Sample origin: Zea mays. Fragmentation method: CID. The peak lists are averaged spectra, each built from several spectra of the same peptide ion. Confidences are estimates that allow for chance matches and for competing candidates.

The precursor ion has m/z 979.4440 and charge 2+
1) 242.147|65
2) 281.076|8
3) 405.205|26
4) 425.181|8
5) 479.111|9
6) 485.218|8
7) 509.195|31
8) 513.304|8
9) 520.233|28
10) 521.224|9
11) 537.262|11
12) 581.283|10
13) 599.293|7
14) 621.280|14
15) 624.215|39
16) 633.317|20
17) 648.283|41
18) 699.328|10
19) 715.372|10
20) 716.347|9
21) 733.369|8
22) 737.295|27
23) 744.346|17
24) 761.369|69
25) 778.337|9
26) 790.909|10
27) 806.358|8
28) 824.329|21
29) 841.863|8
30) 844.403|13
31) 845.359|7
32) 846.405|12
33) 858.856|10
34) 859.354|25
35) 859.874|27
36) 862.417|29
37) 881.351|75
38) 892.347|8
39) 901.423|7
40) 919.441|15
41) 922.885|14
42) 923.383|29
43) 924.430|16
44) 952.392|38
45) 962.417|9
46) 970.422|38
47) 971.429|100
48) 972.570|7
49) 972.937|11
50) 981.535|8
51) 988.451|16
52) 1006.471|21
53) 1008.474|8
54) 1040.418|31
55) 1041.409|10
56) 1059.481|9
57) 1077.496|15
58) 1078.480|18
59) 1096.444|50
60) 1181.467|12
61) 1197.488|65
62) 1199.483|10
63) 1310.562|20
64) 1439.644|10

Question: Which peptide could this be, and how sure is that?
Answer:
1) IQYDQLTGSAGSIDDC(+57.02)SK - almost certain, 99%

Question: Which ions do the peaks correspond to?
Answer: 509.195 = y4+; 624.215 = y5+; 737.295 = y6+; 824.329 = y7+; 881.351 = y8+; 952.392 = y9+; 1096.444 = y11+; 1197.488 = y12+; 1310.562 = y13+; 858.856 = y16++; 922.885 = y17++; 242.147 = b2+; 405.205 = b3+; 520.233 = b4+; 648.283 = b5+; 761.369 = b6+; 862.417 = b7+; 919.441 = b8+; 1006.471 = b9+; 1077.496 = b10+; 744.346 = b6-NH3+; 844.403 = b7-H2O+; 901.423 = b8-H2O+; 988.451 = b9-H2O+; 1059.481 = b10-H2O+; 733.369 = a6+; 970.422 = parent-H2O++; 923.383 = y17++ iso1

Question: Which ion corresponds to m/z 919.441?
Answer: Peak at m/z 919.441, assigned b8+: the first 8 residues (IQYDQLTG), charge 1+.

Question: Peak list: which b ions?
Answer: b2, b3, b4, b5, b6, b7, b8, b9 and b10.

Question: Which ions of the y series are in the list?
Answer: y4, y5, y6, y7, y8, y9, y11, y12, y13, y16 and y17.